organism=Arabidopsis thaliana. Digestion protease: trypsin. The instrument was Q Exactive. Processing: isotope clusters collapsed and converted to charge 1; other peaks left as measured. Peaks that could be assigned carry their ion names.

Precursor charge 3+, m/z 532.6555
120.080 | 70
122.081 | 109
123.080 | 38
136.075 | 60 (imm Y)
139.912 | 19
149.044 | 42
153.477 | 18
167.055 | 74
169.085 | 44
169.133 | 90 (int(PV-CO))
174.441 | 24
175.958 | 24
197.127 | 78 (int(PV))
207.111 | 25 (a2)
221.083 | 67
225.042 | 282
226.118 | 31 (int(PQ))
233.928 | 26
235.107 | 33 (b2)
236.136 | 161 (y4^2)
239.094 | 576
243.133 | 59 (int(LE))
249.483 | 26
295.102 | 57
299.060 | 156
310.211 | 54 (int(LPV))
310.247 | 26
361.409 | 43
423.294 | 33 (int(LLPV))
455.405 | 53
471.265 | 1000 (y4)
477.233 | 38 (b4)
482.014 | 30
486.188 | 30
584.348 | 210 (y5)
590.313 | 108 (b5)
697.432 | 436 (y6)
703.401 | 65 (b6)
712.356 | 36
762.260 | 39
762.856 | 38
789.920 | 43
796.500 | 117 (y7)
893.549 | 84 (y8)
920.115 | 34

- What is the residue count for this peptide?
  14 residues in total.

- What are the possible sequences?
  YALELLPVILPQAR - secure, 99%

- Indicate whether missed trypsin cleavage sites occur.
  None present.

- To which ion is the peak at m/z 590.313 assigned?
  Peak m/z 590.313 -> b5: the first 5 residues (YALEL), charge 1+.

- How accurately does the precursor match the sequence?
  Computed m/z 532.6555, giving 0.0 ppm error.